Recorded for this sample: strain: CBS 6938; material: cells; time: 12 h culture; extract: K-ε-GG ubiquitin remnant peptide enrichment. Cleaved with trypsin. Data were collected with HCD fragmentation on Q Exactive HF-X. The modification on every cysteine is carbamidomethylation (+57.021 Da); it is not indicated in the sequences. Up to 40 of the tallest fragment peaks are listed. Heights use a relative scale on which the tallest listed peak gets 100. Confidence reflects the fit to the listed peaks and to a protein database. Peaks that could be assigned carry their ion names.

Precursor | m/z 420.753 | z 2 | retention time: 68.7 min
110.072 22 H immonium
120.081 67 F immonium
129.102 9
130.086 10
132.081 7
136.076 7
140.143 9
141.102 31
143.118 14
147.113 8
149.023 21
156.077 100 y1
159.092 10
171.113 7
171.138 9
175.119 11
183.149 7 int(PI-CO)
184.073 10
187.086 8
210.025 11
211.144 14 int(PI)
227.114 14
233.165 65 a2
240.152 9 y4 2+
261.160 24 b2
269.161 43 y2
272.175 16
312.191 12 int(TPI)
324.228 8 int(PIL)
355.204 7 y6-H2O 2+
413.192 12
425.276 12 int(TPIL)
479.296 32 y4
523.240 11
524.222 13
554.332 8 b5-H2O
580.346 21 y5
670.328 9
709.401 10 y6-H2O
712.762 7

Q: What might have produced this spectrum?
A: IFTPILH, 90%

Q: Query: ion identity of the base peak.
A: The peak at m/z 156.077 is the ion y1, which here means the last residue (H), charge 1+.

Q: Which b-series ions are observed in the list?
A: b2.